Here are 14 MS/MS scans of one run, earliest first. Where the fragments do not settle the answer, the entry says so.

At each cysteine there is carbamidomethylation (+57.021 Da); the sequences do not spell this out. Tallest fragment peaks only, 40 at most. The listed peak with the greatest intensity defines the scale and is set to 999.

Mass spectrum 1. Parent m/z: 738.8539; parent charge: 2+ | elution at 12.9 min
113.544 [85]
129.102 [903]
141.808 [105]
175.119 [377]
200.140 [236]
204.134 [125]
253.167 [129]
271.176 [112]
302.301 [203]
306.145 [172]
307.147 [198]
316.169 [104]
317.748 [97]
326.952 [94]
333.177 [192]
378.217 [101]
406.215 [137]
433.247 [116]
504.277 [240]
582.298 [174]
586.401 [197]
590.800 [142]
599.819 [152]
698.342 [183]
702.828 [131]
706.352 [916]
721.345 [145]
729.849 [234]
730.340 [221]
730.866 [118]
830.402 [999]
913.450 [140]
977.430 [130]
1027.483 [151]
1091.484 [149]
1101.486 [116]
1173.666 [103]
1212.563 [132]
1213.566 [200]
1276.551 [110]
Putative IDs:
1. AKANNM(ox)PNDTIDR with an M+1 precursor: secure
Modified residues: oxidation on M6
Calculated monoisotopic mass: 1474.6834 Da
Bond coverage: 8 of 12
Order taken from the database: P7-D9, T10-D12
Peak annotations:
113.544 [85] "?"
129.102 [903] "?"
141.808 [105] "?"
175.119 [377] "y1"
200.140 [236] "b2"
204.134 [125] "?"
253.167 [129] "b3-H2O"
271.176 [112] "b3"
302.301 [203] "?"
306.145 [172] "?"
307.147 [198] "?"
316.169 [104] "?"
317.748 [97] "?"
326.952 [94] "?"
333.177 [192] "?"
378.217 [101] "?"
406.215 [137] "?"
433.247 [116] "?"
504.277 [240] "y4"
582.298 [174] "b6-CH4SO"
586.401 [197] "?"
590.800 [142] "?"
599.819 [152] "?"
698.342 [183] "?"
702.828 [131] "y12++"
706.352 [916] "parent-CH4SO++"
721.345 [145] "?"
729.849 [234] "?"
730.340 [221] "?"
730.866 [118] "?"
830.402 [999] "y7"
913.450 [140] "?"
977.430 [130] "y8"
1027.483 [151] "y9-CH4SO"
1091.484 [149] "y9"
1101.486 [116] "?"
1173.666 [103] "?"
1212.563 [132] "y11-CH4SO"
1213.566 [200] "y11-CH4SO isotope"
1276.551 [110] "y11"

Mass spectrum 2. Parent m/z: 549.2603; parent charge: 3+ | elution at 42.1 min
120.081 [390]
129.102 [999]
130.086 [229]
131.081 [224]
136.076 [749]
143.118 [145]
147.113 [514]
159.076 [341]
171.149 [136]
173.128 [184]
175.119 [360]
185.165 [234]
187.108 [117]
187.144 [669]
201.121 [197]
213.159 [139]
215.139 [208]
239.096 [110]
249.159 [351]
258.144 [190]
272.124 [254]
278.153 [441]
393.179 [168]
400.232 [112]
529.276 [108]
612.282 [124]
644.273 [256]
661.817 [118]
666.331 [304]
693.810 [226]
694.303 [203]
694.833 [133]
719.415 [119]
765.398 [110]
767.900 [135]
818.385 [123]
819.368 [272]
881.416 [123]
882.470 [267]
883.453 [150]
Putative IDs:
1. SAVVDEMM(ox)VHEGPAR with an M+2 precursor: uncertain
2. SAVVDEM(ox)MVHEGPAR with an M+2 precursor: uncertain
Peak annotations (top candidate):
120.081 [390] "?"
129.102 [999] "?"
130.086 [229] "?"
131.081 [224] "a2"
136.076 [749] "?"
143.118 [145] "?"
147.113 [514] "?"
159.076 [341] "b2"
171.149 [136] "?"
173.128 [184] "?"
175.119 [360] "y1"
185.165 [234] "?"
187.108 [117] "?"
187.144 [669] "?"
201.121 [197] "?"
213.159 [139] "?"
215.139 [208] "?"
239.096 [110] "?"
249.159 [351] "?"
258.144 [190] "b3"
272.124 [254] "?"
278.153 [441] "?"
393.179 [168] "?"
400.232 [112] "y4"
529.276 [108] "y5"
612.282 [124] "y11-CH4SO++"
644.273 [256] "y11++"
661.817 [118] "?"
666.331 [304] "y6"
693.810 [226] "y12++"
694.303 [203] "?"
694.833 [133] "?"
719.415 [119] "?"
765.398 [110] "y7"
767.900 [135] "?"
818.385 [123] "?"
819.368 [272] "?"
881.416 [123] "?"
882.470 [267] "?"
883.453 [150] "?"

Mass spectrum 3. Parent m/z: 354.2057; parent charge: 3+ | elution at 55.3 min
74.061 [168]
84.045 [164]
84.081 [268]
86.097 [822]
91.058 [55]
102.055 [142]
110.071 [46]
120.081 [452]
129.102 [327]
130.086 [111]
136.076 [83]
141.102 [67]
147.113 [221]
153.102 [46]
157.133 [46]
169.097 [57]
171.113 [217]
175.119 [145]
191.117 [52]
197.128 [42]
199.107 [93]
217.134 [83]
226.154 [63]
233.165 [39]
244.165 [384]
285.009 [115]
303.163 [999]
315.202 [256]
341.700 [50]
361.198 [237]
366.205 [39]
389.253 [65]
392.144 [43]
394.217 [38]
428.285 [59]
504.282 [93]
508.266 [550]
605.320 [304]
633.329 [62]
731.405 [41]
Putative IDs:
1. KLFDEIAPK: secure
Modified residues: none
Calculated monoisotopic mass: 1059.5964 Da
Bond coverage: 6 of 8
Cleavage: one end was not made by the enzyme
Order taken from the database: K1-F3
Peak annotations:
74.061 [168] "y1++"
84.045 [164] "immonium E-H2O"
84.081 [268] "immonium K-NH3"
86.097 [822] "immonium L/I"
91.058 [55] "?"
102.055 [142] "immonium E"
110.071 [46] "?"
120.081 [452] "immonium F"
129.102 [327] "y1-H2O"
130.086 [111] "y1-NH3"
136.076 [83] "?"
141.102 [67] "?"
147.113 [221] "y1"
153.102 [46] "?"
157.133 [46] "?"
169.097 [57] "?"
171.113 [217] "?"
175.119 [145] "?"
191.117 [52] "?"
197.128 [42] "?"
199.107 [93] "?"
217.134 [83] "?"
226.154 [63] "y2-H2O"
233.165 [39] "?"
244.165 [384] "y2"
285.009 [115] "?"
303.163 [999] "?"
315.202 [256] "y3"
341.700 [50] "?"
361.198 [237] "?"
366.205 [39] "?"
389.253 [65] "b3"
392.144 [43] "int. FDE"
394.217 [38] "?"
428.285 [59] "y4"
504.282 [93] "b4"
508.266 [550] "?"
605.320 [304] "?"
633.329 [62] "b5"
731.405 [41] "?"

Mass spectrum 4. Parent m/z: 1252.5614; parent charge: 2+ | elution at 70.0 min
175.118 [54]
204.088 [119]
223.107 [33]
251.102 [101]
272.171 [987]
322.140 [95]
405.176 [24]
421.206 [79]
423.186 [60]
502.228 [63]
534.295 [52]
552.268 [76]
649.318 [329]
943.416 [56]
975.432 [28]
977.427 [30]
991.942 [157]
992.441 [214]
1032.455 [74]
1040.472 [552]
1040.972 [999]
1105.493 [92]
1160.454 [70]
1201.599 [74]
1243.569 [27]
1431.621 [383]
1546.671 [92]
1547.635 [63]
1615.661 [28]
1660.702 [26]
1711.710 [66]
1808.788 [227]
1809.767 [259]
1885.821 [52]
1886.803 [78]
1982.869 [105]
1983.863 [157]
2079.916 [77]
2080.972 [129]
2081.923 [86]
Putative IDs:
1. SYATPPPEIDPNDQYAQNNDPR with an M+2 precursor: secure
Modified residues: none
Calculated monoisotopic mass: 2501.1095 Da
Bond coverage: 10 of 21
Order taken from the database: S1-Y2, P7-D10, P11-D13, Y15-D20
Peak annotations:
175.118 [54] "y1"
204.088 [119] "?"
223.107 [33] "a2"
251.102 [101] "b2"
272.171 [987] "y2"
322.140 [95] "b3"
405.176 [24] "b4-H2O"
421.206 [79] "int. PPPE"
423.186 [60] "b4"
502.228 [63] "b5-H2O"
534.295 [52] "?"
552.268 [76] "int. PPEID"
649.318 [329] "int. PPPEID"
943.416 [56] "y16++"
975.432 [28] "?"
977.427 [30] "y8"
991.942 [157] "y17++"
992.441 [214] "y17++ isotope"
1032.455 [74] "?"
1040.472 [552] "y18++"
1040.972 [999] "y18++ isotope"
1105.493 [92] "y9"
1160.454 [70] "?"
1201.599 [74] "?"
1243.569 [27] "?"
1431.621 [383] "y12"
1546.671 [92] "?"
1547.635 [63] "?"
1615.661 [28] "?"
1660.702 [26] "?"
1711.710 [66] "?"
1808.788 [227] "?"
1809.767 [259] "?"
1885.821 [52] "y16"
1886.803 [78] "?"
1982.869 [105] "y17"
1983.863 [157] "b18-H2O"
2079.916 [77] "y18"
2080.972 [129] "?"
2081.923 [86] "?"

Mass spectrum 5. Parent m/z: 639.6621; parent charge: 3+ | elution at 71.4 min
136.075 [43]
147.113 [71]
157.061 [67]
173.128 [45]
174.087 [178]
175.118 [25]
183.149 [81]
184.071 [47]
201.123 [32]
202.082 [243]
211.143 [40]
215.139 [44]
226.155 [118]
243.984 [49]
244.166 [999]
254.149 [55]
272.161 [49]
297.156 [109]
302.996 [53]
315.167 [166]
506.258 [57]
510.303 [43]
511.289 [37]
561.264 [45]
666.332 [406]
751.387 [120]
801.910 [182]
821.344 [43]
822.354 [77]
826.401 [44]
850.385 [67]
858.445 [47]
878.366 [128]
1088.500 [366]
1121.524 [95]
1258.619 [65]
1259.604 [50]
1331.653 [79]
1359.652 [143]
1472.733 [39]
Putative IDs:
1. NSLTGLPIGGGKGGSN(deam)FDPK: probable
Modified residues: deamidation on N16
Calculated monoisotopic mass: 1915.9640 Da
Bond coverage: 9 of 19
Order taken from the database: N1-S2, G5-L6, P7-I8, G9-K12, G13-N16, F17-D18
Peak annotations:
136.075 [43] "?"
147.113 [71] "y1"
157.061 [67] "?"
173.128 [45] "int. SL-CO"
174.087 [178] "a2"
175.118 [25] "?"
183.149 [81] "int. LP-CO"
184.071 [47] "b2-H2O"
201.123 [32] "int. SL"
202.082 [243] "b2"
211.143 [40] "int. LP"
215.139 [44] "int. LT"
226.155 [118] "y2-H2O"
243.984 [49] "?"
244.166 [999] "y2"
254.149 [55] "int. LTG-H2O"
272.161 [49] "int. LTG"
297.156 [109] "b3-H2O"
302.996 [53] "?"
315.167 [166] "b3"
506.258 [57] "y4"
510.303 [43] "int. PIGGGK"
511.289 [37] "?"
561.264 [45] "y12++"
666.332 [406] "y14++"
751.387 [120] "y16++"
801.910 [182] "y17++"
821.344 [43] "?"
822.354 [77] "y8"
826.401 [44] "?"
850.385 [67] "?"
858.445 [47] "y18++"
878.366 [128] "?"
1088.500 [366] "?"
1121.524 [95] "y12"
1258.619 [65] "?"
1259.604 [50] "?"
1331.653 [79] "y14"
1359.652 [143] "?"
1472.733 [39] "?"

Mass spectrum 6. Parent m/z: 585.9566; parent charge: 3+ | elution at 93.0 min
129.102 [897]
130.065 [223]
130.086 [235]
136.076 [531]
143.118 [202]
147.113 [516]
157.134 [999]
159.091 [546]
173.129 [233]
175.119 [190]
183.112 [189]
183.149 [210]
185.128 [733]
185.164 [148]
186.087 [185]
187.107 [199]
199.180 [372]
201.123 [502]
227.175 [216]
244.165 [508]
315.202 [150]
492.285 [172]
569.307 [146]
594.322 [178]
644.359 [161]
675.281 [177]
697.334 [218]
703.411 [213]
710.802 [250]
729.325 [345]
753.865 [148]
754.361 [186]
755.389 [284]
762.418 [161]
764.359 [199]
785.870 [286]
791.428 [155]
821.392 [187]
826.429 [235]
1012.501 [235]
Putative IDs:
1. EVDMVDKM(ox)FSEIAPK with an M+1 precursor: uncertain
2. EVDM(ox)VDKMFSEIAPK with an M+1 precursor: uncertain
Peak annotations (top candidate):
129.102 [897] "y1-H2O"
130.065 [223] "?"
130.086 [235] "y1-NH3"
136.076 [531] "?"
143.118 [202] "?"
147.113 [516] "y1"
157.134 [999] "?"
159.091 [546] "?"
173.129 [233] "?"
175.119 [190] "?"
183.112 [189] "?"
183.149 [210] "?"
185.128 [733] "?"
185.164 [148] "?"
186.087 [185] "?"
187.107 [199] "?"
199.180 [372] "?"
201.123 [502] "a2"
227.175 [216] "?"
244.165 [508] "y2"
315.202 [150] "y3"
492.285 [172] "?"
569.307 [146] "?"
594.322 [178] "?"
644.359 [161] "y6"
675.281 [177] "?"
697.334 [218] "?"
703.411 [213] "?"
710.802 [250] "?"
729.325 [345] "?"
753.865 [148] "?"
754.361 [186] "?"
755.389 [284] "?"
762.418 [161] "?"
764.359 [199] "?"
785.870 [286] "?"
791.428 [155] "y7"
821.392 [187] "?"
826.429 [235] "?"
1012.501 [235] "?"

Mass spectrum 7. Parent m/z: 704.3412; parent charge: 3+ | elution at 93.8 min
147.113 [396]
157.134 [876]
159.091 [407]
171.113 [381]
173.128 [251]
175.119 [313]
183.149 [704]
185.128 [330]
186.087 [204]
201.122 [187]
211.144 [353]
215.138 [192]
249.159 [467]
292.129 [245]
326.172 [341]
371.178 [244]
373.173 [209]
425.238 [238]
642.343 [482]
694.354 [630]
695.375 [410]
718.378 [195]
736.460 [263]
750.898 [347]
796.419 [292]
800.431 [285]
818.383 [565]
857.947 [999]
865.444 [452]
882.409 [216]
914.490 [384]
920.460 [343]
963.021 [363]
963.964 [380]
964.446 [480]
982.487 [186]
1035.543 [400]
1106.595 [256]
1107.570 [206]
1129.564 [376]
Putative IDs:
1. AIYQASGSTIDWTYSQGIK + a sodium ion in place of a proton (+21.982 Da) (site open): uncertain
Peak annotations:
147.113 [396] "y1"
157.134 [876] "a2"
159.091 [407] "immonium W"
171.113 [381] "?"
173.128 [251] "?"
175.119 [313] "?"
183.149 [704] "?"
185.128 [330] "b2"
186.087 [204] "?"
201.122 [187] "?"
211.144 [353] "?"
215.138 [192] "?"
249.159 [467] "?"
292.129 [245] "?"
326.172 [341] "?"
371.178 [244] "?"
373.173 [209] "?"
425.238 [238] "?"
642.343 [482] "?"
694.354 [630] "?"
695.375 [410] "y6"
718.378 [195] "?"
736.460 [263] "?"
750.898 [347] "?"
796.419 [292] "y7"
800.431 [285] "?"
818.383 [565] "y15++"
857.947 [999] "?"
865.444 [452] "?"
882.409 [216] "y16++"
914.490 [384] "?"
920.460 [343] "?"
963.021 [363] "?"
963.964 [380] "?"
964.446 [480] "?"
982.487 [186] "y8"
1035.543 [400] "?"
1106.595 [256] "?"
1107.570 [206] "?"
1129.564 [376] "?"

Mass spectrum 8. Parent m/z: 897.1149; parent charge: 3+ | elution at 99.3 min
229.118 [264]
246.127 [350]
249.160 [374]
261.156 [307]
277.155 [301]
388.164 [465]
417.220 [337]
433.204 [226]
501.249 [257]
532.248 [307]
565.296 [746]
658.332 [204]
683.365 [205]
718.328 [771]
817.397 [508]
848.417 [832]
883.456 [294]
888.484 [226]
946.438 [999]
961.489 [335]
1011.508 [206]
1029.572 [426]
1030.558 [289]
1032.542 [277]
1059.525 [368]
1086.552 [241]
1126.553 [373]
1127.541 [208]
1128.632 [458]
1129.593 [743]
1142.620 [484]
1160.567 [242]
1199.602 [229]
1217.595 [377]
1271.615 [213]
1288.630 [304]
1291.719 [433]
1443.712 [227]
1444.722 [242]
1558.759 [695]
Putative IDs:
1. LGFDPIRTELWDDPAITENKDNK with an M+2 precursor: probable
Modified residues: none
Calculated monoisotopic mass: 2686.3239 Da
Bond coverage: 8 of 22
Order taken from the database: L1-D4, P5-L10, W11-D12, T17-D21, N22-K23
Peak annotations:
229.118 [264] "?"
246.127 [350] "?"
249.160 [374] "?"
261.156 [307] "y2"
277.155 [301] "?"
388.164 [465] "?"
417.220 [337] "?"
433.204 [226] "b4"
501.249 [257] "?"
532.248 [307] "?"
565.296 [746] "y10++"
658.332 [204] "?"
683.365 [205] "?"
718.328 [771] "?"
817.397 [508] "?"
848.417 [832] "y7"
883.456 [294] "b8-NH3"
888.484 [226] "?"
946.438 [999] "?"
961.489 [335] "y8"
1011.508 [206] "b9-H2O"
1029.572 [426] "?"
1030.558 [289] "?"
1032.542 [277] "y9"
1059.525 [368] "?"
1086.552 [241] "?"
1126.553 [373] "?"
1127.541 [208] "?"
1128.632 [458] "?"
1129.593 [743] "y10"
1142.620 [484] "b10"
1160.567 [242] "?"
1199.602 [229] "?"
1217.595 [377] "?"
1271.615 [213] "?"
1288.630 [304] "?"
1291.719 [433] "?"
1443.712 [227] "b12"
1444.722 [242] "b12 isotope"
1558.759 [695] "b13"

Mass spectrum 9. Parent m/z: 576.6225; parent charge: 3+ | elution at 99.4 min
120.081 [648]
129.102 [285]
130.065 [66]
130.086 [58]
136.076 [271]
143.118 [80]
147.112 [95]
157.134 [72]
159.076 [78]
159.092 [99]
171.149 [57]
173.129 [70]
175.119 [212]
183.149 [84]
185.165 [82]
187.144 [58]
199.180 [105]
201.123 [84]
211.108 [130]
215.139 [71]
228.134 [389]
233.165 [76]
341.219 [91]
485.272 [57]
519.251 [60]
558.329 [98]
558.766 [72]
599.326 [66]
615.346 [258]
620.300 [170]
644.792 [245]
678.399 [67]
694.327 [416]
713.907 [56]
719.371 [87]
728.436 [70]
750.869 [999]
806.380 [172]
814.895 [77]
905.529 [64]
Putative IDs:
1. VQLVGDDLFVTNTER plus a sodium ion in place of a proton (+21.982 Da), site not determined: probable
Peak annotations:
120.081 [648] "immonium F"
129.102 [285] "?"
130.065 [66] "?"
130.086 [58] "?"
136.076 [271] "?"
143.118 [80] "?"
147.112 [95] "?"
157.134 [72] "?"
159.076 [78] "?"
159.092 [99] "?"
171.149 [57] "?"
173.129 [70] "int. VT-CO"
175.119 [212] "y1"
183.149 [84] "?"
185.165 [82] "?"
187.144 [58] "?"
199.180 [105] "?"
201.123 [84] "int. VT"
211.108 [130] "b2-NH3"
215.139 [71] "?"
228.134 [389] "b2"
233.165 [76] "?"
341.219 [91] "b3"
485.272 [57] "?"
519.251 [60] "y4"
558.329 [98] "?"
558.766 [72] "y9++"
599.326 [66] "?"
615.346 [258] "?"
620.300 [170] "y5"
644.792 [245] "y11++"
678.399 [67] "?"
694.327 [416] "y12++"
713.907 [56] "?"
719.371 [87] "y6"
728.436 [70] "?"
750.869 [999] "y13++"
806.380 [172] "y14-NH3++"
814.895 [77] "y14++"
905.529 [64] "?"

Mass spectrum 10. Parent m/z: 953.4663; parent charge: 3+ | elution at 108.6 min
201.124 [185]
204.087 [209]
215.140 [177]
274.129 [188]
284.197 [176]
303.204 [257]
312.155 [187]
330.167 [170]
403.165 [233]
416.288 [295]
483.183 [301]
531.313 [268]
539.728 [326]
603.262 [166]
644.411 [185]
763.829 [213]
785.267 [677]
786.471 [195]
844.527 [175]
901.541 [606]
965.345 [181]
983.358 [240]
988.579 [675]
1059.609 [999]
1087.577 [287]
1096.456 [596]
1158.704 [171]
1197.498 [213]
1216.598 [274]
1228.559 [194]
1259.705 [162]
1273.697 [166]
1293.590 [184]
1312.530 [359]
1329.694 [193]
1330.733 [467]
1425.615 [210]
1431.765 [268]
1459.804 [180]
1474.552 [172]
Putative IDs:
1. HDESSDNPTLTDLTGDVASGSIIDLGVK with an M+2 precursor: secure
Modified residues: none
Calculated monoisotopic mass: 2855.3672 Da
Bond coverage: 15 of 27
Order taken from the database: H1-N7, P8-T9, D16-V17, S21-I23, G26-K28
Peak annotations:
201.124 [185] "int. SI"
204.087 [209] "?"
215.140 [177] "int. TL"
274.129 [188] "?"
284.197 [176] "?"
303.204 [257] "y3"
312.155 [187] "int. LTD-H2O"
330.167 [170] "int. LTD"
403.165 [233] "?"
416.288 [295] "y4"
483.183 [301] "b9-H2O++"
531.313 [268] "y5"
539.728 [326] "b10-H2O++"
603.262 [166] "?"
644.411 [185] "?"
763.829 [213] "b14++"
785.267 [677] "b7"
786.471 [195] "?"
844.527 [175] "y8"
901.541 [606] "y9"
965.345 [181] "b9-H2O"
983.358 [240] "b9"
988.579 [675] "y10"
1059.609 [999] "y11"
1087.577 [287] "?"
1096.456 [596] "b10"
1158.704 [171] "?"
1197.498 [213] "b11"
1216.598 [274] "?"
1228.559 [194] "?"
1259.705 [162] "?"
1273.697 [166] "y13"
1293.590 [184] "?"
1312.530 [359] "b12"
1329.694 [193] "?"
1330.733 [467] "y14"
1425.615 [210] "b13"
1431.765 [268] "y15"
1459.804 [180] "?"
1474.552 [172] "?"

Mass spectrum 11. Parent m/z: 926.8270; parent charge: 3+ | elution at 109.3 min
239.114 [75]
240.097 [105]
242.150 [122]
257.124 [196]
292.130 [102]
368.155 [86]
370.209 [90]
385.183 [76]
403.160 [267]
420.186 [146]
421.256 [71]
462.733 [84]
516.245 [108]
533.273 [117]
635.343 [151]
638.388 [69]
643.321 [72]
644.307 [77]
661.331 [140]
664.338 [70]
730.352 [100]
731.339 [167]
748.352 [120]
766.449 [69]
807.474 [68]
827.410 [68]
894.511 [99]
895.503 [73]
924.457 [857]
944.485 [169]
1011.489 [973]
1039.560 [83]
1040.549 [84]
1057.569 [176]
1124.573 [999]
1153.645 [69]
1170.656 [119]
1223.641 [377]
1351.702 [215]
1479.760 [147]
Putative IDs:
1. NIHKDIIQFATSEQLTAHANSIAVR with an M+1 precursor: outside chance
2. NIHKDIIQFATSEQLTAHAN(deam)SIAVR: outside chance
Peak annotations (top candidate):
239.114 [75] "?"
240.097 [105] "?"
242.150 [122] "?"
257.124 [196] "?"
292.130 [102] "?"
368.155 [86] "?"
370.209 [90] "?"
385.183 [76] "?"
403.160 [267] "?"
420.186 [146] "?"
421.256 [71] "?"
462.733 [84] "?"
516.245 [108] "?"
533.273 [117] "?"
635.343 [151] "?"
638.388 [69] "?"
643.321 [72] "?"
644.307 [77] "?"
661.331 [140] "?"
664.338 [70] "?"
730.352 [100] "?"
731.339 [167] "?"
748.352 [120] "?"
766.449 [69] "?"
807.474 [68] "?"
827.410 [68] "?"
894.511 [99] "?"
895.503 [73] "?"
924.457 [857] "?"
944.485 [169] "?"
1011.489 [973] "?"
1039.560 [83] "y10"
1040.549 [84] "?"
1057.569 [176] "?"
1124.573 [999] "?"
1153.645 [69] "?"
1170.656 [119] "?"
1223.641 [377] "?"
1351.702 [215] "b12-NH3"
1479.760 [147] "b13-H2O"

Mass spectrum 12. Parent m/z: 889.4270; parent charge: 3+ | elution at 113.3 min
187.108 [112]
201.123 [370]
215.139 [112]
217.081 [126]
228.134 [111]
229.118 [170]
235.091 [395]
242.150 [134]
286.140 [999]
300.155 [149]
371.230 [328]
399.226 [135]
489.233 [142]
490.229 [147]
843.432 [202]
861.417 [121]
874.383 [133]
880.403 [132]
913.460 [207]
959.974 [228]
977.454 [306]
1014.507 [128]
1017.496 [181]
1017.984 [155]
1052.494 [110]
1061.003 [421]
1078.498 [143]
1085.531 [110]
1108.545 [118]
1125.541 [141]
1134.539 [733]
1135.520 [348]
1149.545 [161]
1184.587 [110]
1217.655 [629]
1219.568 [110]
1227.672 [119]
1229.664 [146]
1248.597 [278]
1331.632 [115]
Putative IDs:
1. NIPAGTYYAGVHSWNRTASENDNK with an M+1 precursor: uncertain
Peak annotations:
187.108 [112] "?"
201.123 [370] "?"
215.139 [112] "?"
217.081 [126] "?"
228.134 [111] "b2"
229.118 [170] "?"
235.091 [395] "?"
242.150 [134] "?"
286.140 [999] "?"
300.155 [149] "?"
371.230 [328] "?"
399.226 [135] "?"
489.233 [142] "?"
490.229 [147] "y4"
843.432 [202] "?"
861.417 [121] "?"
874.383 [133] "?"
880.403 [132] "b8"
913.460 [207] "?"
959.974 [228] "?"
977.454 [306] "?"
1014.507 [128] "?"
1017.496 [181] "?"
1017.984 [155] "?"
1052.494 [110] "?"
1061.003 [421] "?"
1078.498 [143] "?"
1085.531 [110] "?"
1108.545 [118] "?"
1125.541 [141] "?"
1134.539 [733] "?"
1135.520 [348] "y20++"
1149.545 [161] "?"
1184.587 [110] "?"
1217.655 [629] "?"
1219.568 [110] "y22++"
1227.672 [119] "?"
1229.664 [146] "?"
1248.597 [278] "?"
1331.632 [115] "b13"

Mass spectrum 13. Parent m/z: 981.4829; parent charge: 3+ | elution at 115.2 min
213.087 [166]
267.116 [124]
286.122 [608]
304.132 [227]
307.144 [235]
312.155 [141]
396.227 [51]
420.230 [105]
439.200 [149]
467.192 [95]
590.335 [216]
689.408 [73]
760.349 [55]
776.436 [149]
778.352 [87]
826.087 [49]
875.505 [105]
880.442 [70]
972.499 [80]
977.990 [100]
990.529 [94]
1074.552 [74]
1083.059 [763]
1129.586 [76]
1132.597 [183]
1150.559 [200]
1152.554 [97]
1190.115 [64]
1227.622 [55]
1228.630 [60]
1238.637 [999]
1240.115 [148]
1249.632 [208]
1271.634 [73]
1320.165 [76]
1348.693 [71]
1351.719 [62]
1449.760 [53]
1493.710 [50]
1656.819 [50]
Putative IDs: none found

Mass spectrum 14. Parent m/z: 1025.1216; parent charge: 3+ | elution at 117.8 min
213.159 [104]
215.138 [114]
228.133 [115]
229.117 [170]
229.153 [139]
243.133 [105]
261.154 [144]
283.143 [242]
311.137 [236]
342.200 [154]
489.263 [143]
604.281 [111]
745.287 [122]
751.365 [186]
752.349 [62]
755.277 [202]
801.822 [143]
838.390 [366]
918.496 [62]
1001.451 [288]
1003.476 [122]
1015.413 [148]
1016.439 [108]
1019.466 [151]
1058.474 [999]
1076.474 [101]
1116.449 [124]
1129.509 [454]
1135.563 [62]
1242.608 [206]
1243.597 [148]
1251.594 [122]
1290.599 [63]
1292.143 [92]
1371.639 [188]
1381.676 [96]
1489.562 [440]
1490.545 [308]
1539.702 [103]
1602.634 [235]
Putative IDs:
1. YFVDDDPYTDEELVELAGYSFDDLNK with an M+1 precursor: secure
Modified residues: none
Calculated monoisotopic mass: 3071.3448 Da
Bond coverage: 15 of 25
Order taken from the database: Y1-F2, V3-D6, P7-Y8, D10-E12, F21-D22, D23-L24, N25-K26
Peak annotations:
213.159 [104] "int. LV"
215.138 [114] "int. EL-CO"
228.133 [115] "int. LN"
229.117 [170] "int. VE"
229.153 [139] "?"
243.133 [105] "int. EL"
261.154 [144] "y2"
283.143 [242] "a2"
311.137 [236] "b2"
342.200 [154] "int. ELV"
489.263 [143] "y4"
604.281 [111] "?"
745.287 [122] "?"
751.365 [186] "y6"
752.349 [62] "?"
755.277 [202] "b6"
801.822 [143] "?"
838.390 [366] "y7"
918.496 [62] "?"
1001.451 [288] "y8"
1003.476 [122] "?"
1015.413 [148] "b8"
1016.439 [108] "?"
1019.466 [151] "?"
1058.474 [999] "y9"
1076.474 [101] "?"
1116.449 [124] "b9"
1129.509 [454] "y10"
1135.563 [62] "?"
1242.608 [206] "y11"
1243.597 [148] "?"
1251.594 [122] "?"
1290.599 [63] "?"
1292.143 [92] "?"
1371.639 [188] "y12"
1381.676 [96] "?"
1489.562 [440] "b12"
1490.545 [308] "?"
1539.702 [103] "?"
1602.634 [235] "b13"

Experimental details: Protease used: trypsin.